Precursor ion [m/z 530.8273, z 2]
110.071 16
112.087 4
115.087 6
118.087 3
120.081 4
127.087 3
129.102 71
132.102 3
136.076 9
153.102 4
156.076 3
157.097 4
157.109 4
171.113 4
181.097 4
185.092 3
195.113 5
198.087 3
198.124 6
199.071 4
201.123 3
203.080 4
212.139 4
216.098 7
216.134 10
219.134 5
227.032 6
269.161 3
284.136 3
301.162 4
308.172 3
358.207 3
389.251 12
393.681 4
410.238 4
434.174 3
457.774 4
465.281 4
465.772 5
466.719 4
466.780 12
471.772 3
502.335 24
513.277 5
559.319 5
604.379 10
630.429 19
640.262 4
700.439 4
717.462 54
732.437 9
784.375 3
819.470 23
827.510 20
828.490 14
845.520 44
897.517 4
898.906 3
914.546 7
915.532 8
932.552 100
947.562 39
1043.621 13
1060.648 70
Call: KSQSKITRL
Conf.: 0.99
Modified residues: none | Elemental formula: C45H85N15O14 | Calculated mass: 1059.6400 Da | Precursor error: +0.0 ppm | Matched intensity: 57% | Bond coverage: 7 of 8 | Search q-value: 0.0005 | From protein: Protein transport protein Sec31A (SEC31A, O94979) | Residues: 620-628 | Taxon: Homo sapiens | Order taken from the database: T7-R8
Peaks accounted for: 132.102 y1 +L | 389.251 y3 +TR | 502.335 y4 +I | 630.429 y5 +K | 717.462 y6 +S | 845.520 y7 +Q | 932.552 y8 +S | 466.780 y8^2 | 216.134 b2 +KS | 559.319 b5 +QSK | 465.281 b8^2 +ITR | 700.439 y6-17 | 827.510 y7-18 | 828.490 y7-17 | 914.546 y8-18 | 915.532 y8-17 | 457.774 y8-18^2 | 198.124 b2-18 | 1060.648 precursor | 198.087 internal SQ-18 | 216.098 internal SQ | 112.087 immonium R-17

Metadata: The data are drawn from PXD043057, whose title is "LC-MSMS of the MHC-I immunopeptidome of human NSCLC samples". The sample originates from Homo sapiens. Frozen tumor tissue homogenized in CHAPS lysis buffer; MHC I complexes immunoprecipitated with W6/32 antibody beads, acid-eluted, peptides desalted on C18 stage tips; label-free nanoLC-MS/MS (C18, positive mode) on Q Exactive HF or Orbitrap Exploris 480. Conditions of this sample: material: lung tumor tissue; clinical group: non-small cell lung carcinoma; extract: MHC class I immunoprecipitation (W6/32), eluted peptides. No protease was added before measurement.